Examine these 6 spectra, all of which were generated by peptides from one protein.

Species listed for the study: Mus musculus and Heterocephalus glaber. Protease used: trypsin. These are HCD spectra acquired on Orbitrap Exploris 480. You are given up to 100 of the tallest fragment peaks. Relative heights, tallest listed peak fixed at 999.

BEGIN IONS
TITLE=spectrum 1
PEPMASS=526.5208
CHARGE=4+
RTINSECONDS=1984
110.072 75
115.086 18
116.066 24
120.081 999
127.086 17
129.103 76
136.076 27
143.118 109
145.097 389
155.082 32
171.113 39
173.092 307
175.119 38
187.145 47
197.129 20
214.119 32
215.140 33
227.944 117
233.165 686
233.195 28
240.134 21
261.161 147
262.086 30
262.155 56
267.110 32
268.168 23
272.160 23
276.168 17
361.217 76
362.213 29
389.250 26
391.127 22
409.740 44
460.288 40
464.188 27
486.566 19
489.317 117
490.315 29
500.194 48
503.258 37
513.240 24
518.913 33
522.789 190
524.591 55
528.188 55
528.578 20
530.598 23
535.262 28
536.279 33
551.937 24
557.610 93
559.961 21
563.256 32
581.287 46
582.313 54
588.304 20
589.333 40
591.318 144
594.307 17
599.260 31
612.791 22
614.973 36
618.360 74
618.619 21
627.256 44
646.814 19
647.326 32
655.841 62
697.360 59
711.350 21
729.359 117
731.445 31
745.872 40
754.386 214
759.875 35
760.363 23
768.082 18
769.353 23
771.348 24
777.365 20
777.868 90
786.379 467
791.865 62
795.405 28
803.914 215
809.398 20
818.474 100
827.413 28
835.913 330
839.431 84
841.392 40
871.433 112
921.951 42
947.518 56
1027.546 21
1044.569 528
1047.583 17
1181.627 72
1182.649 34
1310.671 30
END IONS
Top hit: FLTAVNM(+15.99)EHPESLEKVSR
Conf.: secure, 99%
Explained peaks:
110.072 immonium H
120.081 immonium F
143.118 AV-CO internal
145.097 TA-CO internal
155.082 TA-H2O internal
171.113 AV internal
173.092 TA internal
175.119 y1
187.145 LT-CO internal
197.129 LT-H2O internal
214.119 VN internal
215.140 LT internal
233.165 a2
261.161 b2
262.086 NM(+15.99) internal
262.155 y2
267.110 EH internal
272.160 TAV internal
361.217 y3
362.213 b3
391.127 NM(+15.99)E internal
409.740 y7++
489.317 y4
522.789 y9++
524.591 y13+++
528.188 NM(+15.99)EH internal
557.610 y14+++
581.287 y15+++
582.313 y10-H2O++
591.318 y10++
614.973 y16+++
618.360 y5
647.326 y11-NH3++
655.841 y11++
697.360 y12-CH4SO++
729.359 y12++
731.445 y6
777.365 y13-H2O++
777.868 y13-NH3++
786.379 y13++
803.914 y14-CH4SO++
818.474 y7
835.913 y14++
839.431 y15-CH4SO++
871.433 y15++
921.951 y16++
947.518 y8
1027.546 y9-NH3
1044.569 y9
1181.627 y10
1310.671 y11

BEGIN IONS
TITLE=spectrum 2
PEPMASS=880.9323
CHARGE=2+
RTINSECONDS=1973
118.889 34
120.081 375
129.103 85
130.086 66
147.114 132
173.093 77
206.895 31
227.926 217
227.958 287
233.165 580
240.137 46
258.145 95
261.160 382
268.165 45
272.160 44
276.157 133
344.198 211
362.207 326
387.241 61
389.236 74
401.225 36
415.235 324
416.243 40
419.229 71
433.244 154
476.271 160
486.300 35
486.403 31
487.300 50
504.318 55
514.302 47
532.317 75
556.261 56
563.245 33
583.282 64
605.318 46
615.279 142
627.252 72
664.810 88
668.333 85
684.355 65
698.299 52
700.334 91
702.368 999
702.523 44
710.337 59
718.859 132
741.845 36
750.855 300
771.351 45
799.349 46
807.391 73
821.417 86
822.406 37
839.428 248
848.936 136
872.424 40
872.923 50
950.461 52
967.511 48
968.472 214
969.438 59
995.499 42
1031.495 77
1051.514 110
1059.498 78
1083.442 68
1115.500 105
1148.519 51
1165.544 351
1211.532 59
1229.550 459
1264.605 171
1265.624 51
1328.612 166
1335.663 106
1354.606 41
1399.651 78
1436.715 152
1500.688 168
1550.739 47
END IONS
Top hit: FLTAVNM(+15.99)EHPESLEK
Conf.: secure, 99%
Explained peaks:
120.081 immonium F
129.103 y1-H2O
130.086 y1-NH3
147.114 y1
173.093 TA internal
233.165 a2
258.145 y2-H2O
261.160 b2
272.160 TAV internal
276.157 y2
344.198 b3-H2O
362.207 b3
389.236 y3
415.235 b4-H2O
433.244 b4
476.271 y4
504.318 a5
514.302 b5-H2O
532.317 b5
556.261 PESLE internal
583.282 y10-CH4SO++
605.318 y5
615.279 y10++
664.810 y11++
668.333 y12-CH4SO++
684.355 y6-H2O
700.334 y12++
702.368 y6
718.859 y13-CH4SO++
741.845 y13-H2O++
750.855 y13++
799.349 b14-NH3++
807.391 y14++
821.417 y7-H2O
822.406 y7-NH3
839.428 y7
848.936 p-CH4SO++
872.424 p-NH3++
872.923 p-NH3++ iso1
950.461 y8-H2O
968.472 y8
995.499 b9-CH4SO
1031.495 a9
1059.498 b9
1115.500 y9
1165.544 y10-CH4SO
1211.532 y10-H2O
1229.550 y10
1328.612 y11
1335.663 y12-CH4SO
1354.606 b12-H2O
1399.651 y12
1500.688 y13

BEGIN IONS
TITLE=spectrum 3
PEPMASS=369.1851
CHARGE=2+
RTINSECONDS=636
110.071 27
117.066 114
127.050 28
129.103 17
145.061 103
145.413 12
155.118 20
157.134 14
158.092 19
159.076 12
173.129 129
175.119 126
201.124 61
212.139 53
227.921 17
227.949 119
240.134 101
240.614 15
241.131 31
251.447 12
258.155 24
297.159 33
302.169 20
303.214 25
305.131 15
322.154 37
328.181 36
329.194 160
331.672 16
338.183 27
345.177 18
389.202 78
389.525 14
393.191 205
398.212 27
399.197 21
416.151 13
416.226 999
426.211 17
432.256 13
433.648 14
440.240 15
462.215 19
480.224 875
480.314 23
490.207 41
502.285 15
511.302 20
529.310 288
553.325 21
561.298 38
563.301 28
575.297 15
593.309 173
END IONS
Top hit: GSLSAM(+15.99)R
Conf.: secure, 99%
Explained peaks:
117.066 a2
127.050 b2-H2O
145.061 b2
158.092 y1-NH3
159.076 SA internal
173.129 SL-CO internal
175.119 y1
201.124 SL internal
240.134 b3-H2O
240.614 y4++
258.155 y2-CH4SO
297.159 y5++
305.131 y2-NH3
322.154 y2
329.194 y3-CH4SO
331.672 y6-H2O++
345.177 b4
393.191 y3
416.226 y4-CH4SO
462.215 y4-H2O
480.224 y4
529.310 y5-CH4SO
575.297 y5-H2O
593.309 y5

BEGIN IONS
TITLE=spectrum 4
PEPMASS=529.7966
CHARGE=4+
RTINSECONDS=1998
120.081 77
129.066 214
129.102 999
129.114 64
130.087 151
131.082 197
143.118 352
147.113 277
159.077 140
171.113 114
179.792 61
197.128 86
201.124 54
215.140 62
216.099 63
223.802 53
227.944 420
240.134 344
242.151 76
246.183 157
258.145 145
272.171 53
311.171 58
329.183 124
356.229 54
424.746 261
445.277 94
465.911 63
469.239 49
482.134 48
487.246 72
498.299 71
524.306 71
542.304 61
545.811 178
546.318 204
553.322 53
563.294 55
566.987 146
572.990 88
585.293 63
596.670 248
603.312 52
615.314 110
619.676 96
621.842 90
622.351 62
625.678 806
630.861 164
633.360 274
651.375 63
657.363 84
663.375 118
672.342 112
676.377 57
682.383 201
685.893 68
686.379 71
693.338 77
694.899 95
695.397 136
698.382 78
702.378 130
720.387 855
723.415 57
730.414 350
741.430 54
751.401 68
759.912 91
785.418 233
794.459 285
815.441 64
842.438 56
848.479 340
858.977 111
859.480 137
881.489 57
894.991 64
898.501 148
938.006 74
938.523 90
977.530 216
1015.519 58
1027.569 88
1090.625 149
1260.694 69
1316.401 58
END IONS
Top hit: AGLSAEKAQGLLEKSSTAQVK
Conf.: secure, 99%
Explained peaks:
129.066 b2
129.102 y1-H2O
130.087 y1-NH3
131.082 SA-CO internal
143.118 GL-CO internal
147.113 y1
159.077 SA internal
171.113 GL internal
201.124 LS internal
240.134 EK-H2O internal
242.151 b3
246.183 y2
258.145 EK internal
311.171 b4-H2O
329.183 b4
356.229 y3-H2O
424.746 y8++
445.277 y4
545.811 y10++
546.318 y10++ iso1
572.990 y16+++
596.670 y17+++
622.351 y12-NH3++
625.678 y18+++
630.861 y12++
633.360 y6
657.363 b7
663.375 y19+++
682.383 y20+++
685.893 y13-H2O++
686.379 y13-NH3++
694.899 y13++
695.397 y13++ iso1
702.378 y7-H2O
720.387 y7
730.414 y14++
794.459 y15++
848.479 y8
858.977 y16++
859.480 y16++ iso1
938.006 y18++
977.530 y9
1090.625 y10

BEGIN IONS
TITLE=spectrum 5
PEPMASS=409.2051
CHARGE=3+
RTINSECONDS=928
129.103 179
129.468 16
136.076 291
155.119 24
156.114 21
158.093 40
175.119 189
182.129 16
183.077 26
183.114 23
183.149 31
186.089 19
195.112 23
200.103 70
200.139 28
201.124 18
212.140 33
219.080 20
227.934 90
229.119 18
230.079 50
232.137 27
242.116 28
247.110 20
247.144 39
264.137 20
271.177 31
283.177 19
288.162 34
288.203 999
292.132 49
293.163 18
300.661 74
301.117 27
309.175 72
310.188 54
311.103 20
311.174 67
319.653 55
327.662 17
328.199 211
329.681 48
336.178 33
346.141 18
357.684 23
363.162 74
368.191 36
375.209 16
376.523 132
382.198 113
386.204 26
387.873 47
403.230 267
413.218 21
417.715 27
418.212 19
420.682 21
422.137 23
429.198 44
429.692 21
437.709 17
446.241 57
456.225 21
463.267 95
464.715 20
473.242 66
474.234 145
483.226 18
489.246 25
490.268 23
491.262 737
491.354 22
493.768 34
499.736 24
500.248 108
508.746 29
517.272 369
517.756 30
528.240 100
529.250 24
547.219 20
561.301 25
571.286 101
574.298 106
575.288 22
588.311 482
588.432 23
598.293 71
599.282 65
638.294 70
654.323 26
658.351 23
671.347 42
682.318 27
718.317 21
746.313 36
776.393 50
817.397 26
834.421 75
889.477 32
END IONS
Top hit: KAQYM(+15.99)ANDLR
Conf.: secure, 99%
Explained peaks:
136.076 immonium Y
158.093 y1-NH3
175.119 y1
182.129 b2-H2O
183.114 b2-NH3
186.089 AN internal
200.103 AQ internal
200.139 b2
201.124 DL-CO internal
219.080 M(+15.99)A internal
229.119 DL internal
230.079 ND internal
264.137 QY-CO internal
271.177 y2-NH3
288.203 y2
292.132 QY internal
301.117 AND internal
310.188 b3-H2O
311.174 b3-NH3
319.653 b5++
328.199 b3
386.204 y3-NH3
387.873 p-CH4SO+++
403.230 y3
463.267 a4
474.234 b4-NH3
491.262 b4
500.248 y4-NH3
517.272 y4
571.286 y5-NH3
574.298 b5-CH4SO
588.311 y5
638.294 b5
671.347 y6-CH4SO
718.317 y6-NH3

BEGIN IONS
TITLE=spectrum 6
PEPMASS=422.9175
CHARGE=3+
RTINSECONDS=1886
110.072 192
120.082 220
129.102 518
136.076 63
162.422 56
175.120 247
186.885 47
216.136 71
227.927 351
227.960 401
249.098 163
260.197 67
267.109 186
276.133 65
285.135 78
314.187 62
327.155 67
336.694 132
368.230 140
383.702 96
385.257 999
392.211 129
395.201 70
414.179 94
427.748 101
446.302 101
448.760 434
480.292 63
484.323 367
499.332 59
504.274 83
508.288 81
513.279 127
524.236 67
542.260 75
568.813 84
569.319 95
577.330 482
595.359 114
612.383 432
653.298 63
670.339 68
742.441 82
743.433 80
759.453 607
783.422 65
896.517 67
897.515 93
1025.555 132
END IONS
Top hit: LKEHFQVPLR
Conf.: secure, 99%
Explained peaks:
110.072 immonium H
120.082 immonium F
175.120 y1
249.098 EH-H2O internal
267.109 EH internal
276.133 FQ internal
285.135 HF internal
368.230 y3-NH3
383.702 b6-NH3++
385.257 y3
392.211 b6++
414.179 EHF internal
448.760 y7++
480.292 a4
484.323 y4
504.274 y8-H2O++
508.288 b4
513.279 y8++
568.813 y9-NH3++
569.319 y9-NH3++ iso1
577.330 y9++
595.359 y5-NH3
612.383 y5
759.453 y6
783.422 b6
896.517 y7
1025.555 y8

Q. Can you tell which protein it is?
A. Glutathione S-transferase kappa (Gstk1, A0AAX6RII6, Heterocephalus glaber).

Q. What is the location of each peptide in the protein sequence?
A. KAQYMANDLR (62-71), LKEHFQVPLR (73-82), GSLSAMR (95-101), FLTAVNMEHPESLEK (102-116), FLTAVNMEHPESLEKVSR (102-119), AGLSAEKAQGLLEKSSTAQVK (171-191).

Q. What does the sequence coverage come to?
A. Residue count: 66 covered of 252 total (26%).